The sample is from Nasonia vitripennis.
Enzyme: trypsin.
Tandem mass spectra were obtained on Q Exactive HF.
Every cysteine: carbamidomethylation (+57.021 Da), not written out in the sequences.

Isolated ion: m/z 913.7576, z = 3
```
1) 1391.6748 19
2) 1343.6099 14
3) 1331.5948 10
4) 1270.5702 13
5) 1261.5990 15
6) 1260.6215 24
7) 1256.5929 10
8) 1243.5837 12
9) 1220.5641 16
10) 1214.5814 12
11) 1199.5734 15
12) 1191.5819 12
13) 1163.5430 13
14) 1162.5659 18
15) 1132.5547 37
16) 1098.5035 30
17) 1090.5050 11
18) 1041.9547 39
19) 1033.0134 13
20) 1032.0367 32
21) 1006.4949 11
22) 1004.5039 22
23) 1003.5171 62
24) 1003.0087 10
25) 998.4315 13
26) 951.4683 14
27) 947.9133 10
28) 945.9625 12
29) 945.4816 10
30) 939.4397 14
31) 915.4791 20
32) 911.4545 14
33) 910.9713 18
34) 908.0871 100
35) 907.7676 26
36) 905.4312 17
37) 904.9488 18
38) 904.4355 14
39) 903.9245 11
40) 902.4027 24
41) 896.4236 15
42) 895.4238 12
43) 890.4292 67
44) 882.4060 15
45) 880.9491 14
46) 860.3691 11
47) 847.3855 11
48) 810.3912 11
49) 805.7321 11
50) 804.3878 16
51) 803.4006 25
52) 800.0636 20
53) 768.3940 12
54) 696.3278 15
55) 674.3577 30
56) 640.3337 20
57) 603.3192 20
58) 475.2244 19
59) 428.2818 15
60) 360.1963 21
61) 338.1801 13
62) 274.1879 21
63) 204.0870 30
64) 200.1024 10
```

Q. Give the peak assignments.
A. 360.20 -> y3 +NAR, 475.22 -> y4 +D, 603.32 -> y5 +K, 674.36 -> y6 +A, 803.40 -> y7 +E, 890.43 -> y8 +S, 1003.52 -> y9 +L, 1132.55 -> y10 +E, 1260.62 -> y11 +Q, 1391.67 -> y12 +M, 696.33 -> y12^2, 882.41 -> y15^2 +NEE, 947.91 -> y16^2 +M, 998.43 -> y17^2 +T, 1041.95 -> y18^2 +S, 1098.50 -> y19^2 +L, 1162.57 -> y20^2 +K, 1270.57 -> y22^2 +TD, 847.39 -> y22^3, 200.10 -> b2 +QA, 1090.51 -> b10, 1243.58 -> y11-NH3, 1261.60 -> y22-H2O^2, 640.33 -> b6-NH3, 1331.59 -> b12-NH3, 860.37 -> b15-NH3^2, 907.77 -> precursor-H2O^3, 908.09 -> precursor-NH3^3

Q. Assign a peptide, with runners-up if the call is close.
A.
1) QATDKLSTMNEEMQELSEAKDNAR | near certain